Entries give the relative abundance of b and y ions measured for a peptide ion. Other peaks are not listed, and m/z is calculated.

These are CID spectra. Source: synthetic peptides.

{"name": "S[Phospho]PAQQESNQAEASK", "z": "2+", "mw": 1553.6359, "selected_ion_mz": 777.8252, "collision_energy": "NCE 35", "msms": {"234.145": [0.06, "y2"], "265.058": [0.02, "b2"], "305.182": [0.17, "y3"], "336.096": [0.08, "b3"], "434.225": [0.14, "y4"], "464.154": [0.10, "b4"], "505.262": [0.17, "y5"], "546.252": [0.03, "y10^2"], "592.213": [0.09, "b5"], "610.281": [1.00, "y11^2"], "633.320": [0.06, "y6"], "645.800": [0.20, "y12^2"], "694.326": [0.06, "y13^2"], "721.255": [0.08, "b6"], "747.363": [0.16, "y7"], "834.395": [0.27, "y8"], "922.330": [0.03, "b8"], "963.438": [0.23, "y9"], "1050.389": [0.03, "b9"], "1091.496": [0.36, "y10"], "1121.426": [0.02, "b10"], "1219.555": [0.24, "y11"], "1250.469": [0.04, "b11"], "1321.506": [0.04, "b12"], "1408.538": [0.03, "b13"]}}

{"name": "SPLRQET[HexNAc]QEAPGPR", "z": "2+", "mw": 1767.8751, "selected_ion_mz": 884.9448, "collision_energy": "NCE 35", "msms": {"272.172": [0.02, "y2"], "298.176": [0.02, "b3"], "329.193": [0.03, "y3"], "426.246": [0.32, "y4"], "454.277": [0.07, "b4"], "497.283": [1.00, "y5"], "582.336": [0.05, "b5"], "626.326": [0.08, "y6"], "672.326": [0.01, "b10^2"], "711.378": [0.32, "b6"], "736.360": [0.18, "y11^2"], "754.384": [0.06, "y7"], "792.902": [0.11, "y12^2"], "797.889": [0.02, "b13^2"], "841.429": [0.12, "y13^2"], "1015.505": [0.02, "b7"], "1058.511": [0.47, "y8"], "1143.564": [0.07, "b8"], "1187.554": [0.07, "y9"], "1272.607": [0.87, "b9"], "1315.612": [0.16, "y10"], "1343.644": [0.30, "b10"], "1497.718": [0.04, "b12"], "1594.771": [0.03, "b13"]}}

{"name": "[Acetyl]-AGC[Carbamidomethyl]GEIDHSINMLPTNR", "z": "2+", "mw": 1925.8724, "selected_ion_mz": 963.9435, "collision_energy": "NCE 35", "msms": {"289.162": [0.02, "y2"], "331.107": [0.07, "b3"], "388.129": [0.03, "b4"], "390.210": [0.03, "y3"], "441.674": [0.04, "b8^2"], "487.262": [1.00, "y4"], "517.171": [0.12, "b5"], "523.277": [0.05, "y9^2"], "541.732": [0.04, "b10^2"], "591.806": [0.09, "y10^2"], "600.346": [0.34, "y5"], "630.255": [0.04, "b6"], "649.320": [0.04, "y11^2"], "664.274": [0.01, "b12^2"], "705.862": [0.06, "y12^2"], "731.387": [0.17, "y6"], "745.282": [0.02, "b7"], "769.342": [0.05, "b14^2"], "770.383": [0.04, "y13^2"], "798.894": [0.08, "y14^2"], "845.430": [0.48, "y7"], "876.888": [0.03, "b16^2"], "878.909": [0.11, "y15^2"], "882.341": [0.26, "b8"], "907.420": [0.40, "y16^2"], "958.514": [0.03, "y8"], "969.373": [0.08, "b9"], "1045.546": [0.49, "y9"], "1082.457": [0.11, "b10"], "1182.605": [0.32, "y10"], "1196.500": [0.15, "b11"], "1297.632": [0.31, "y11"], "1327.541": [0.29, "b12"], "1410.716": [0.09, "y12"], "1440.625": [0.59, "b13"], "1537.677": [0.01, "b14"], "1539.758": [0.01, "y13"], "1638.725": [0.01, "b15"], "1752.768": [0.03, "b16"]}}

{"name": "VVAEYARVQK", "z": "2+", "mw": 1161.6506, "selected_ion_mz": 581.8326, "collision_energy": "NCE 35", "msms": {"199.144": [0.14, "b2"], "270.181": [0.07, "b3"], "275.171": [0.03, "y2"], "374.240": [0.05, "y3"], "382.724": [0.05, "y6^2"], "395.216": [0.01, "b7^2"], "399.224": [0.07, "b4"], "447.246": [0.09, "y7^2"], "482.764": [1.00, "y8^2"], "508.780": [0.02, "b9^2"], "530.341": [0.09, "y4"], "532.298": [0.26, "y9^2"], "562.287": [0.06, "b5"], "601.378": [0.23, "y5"], "633.324": [0.02, "b6"], "764.441": [0.37, "y6"], "789.425": [0.08, "b7"], "888.494": [0.13, "b8"], "893.484": [0.18, "y7"], "964.521": [0.60, "y8"], "1016.552": [0.25, "b9"]}}

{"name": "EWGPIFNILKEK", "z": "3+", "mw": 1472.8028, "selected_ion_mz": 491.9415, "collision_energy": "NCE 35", "msms": {"316.129": [0.01, "b2"], "373.151": [0.12, "b3"], "446.269": [0.39, "y7^2"], "502.811": [0.04, "y8^2"], "551.337": [0.27, "y9^2"], "579.848": [1.00, "y10^2"]}}

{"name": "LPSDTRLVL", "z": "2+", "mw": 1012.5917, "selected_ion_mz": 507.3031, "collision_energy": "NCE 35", "msms": {"211.144": [0.05, "b2"], "231.170": [0.02, "y2"], "335.680": [0.02, "b6^2"], "392.222": [0.05, "b7^2"], "402.235": [0.01, "y7^2"], "413.203": [0.03, "b4"], "441.756": [0.40, "b8^2"], "450.761": [1.00, "y8^2"], "500.355": [0.01, "y4"], "601.403": [0.07, "y5"], "670.352": [0.02, "b6"], "716.430": [0.04, "y6"], "783.436": [0.04, "b7"], "803.462": [0.21, "y7"], "882.504": [0.07, "b8"], "900.515": [0.06, "y8"]}}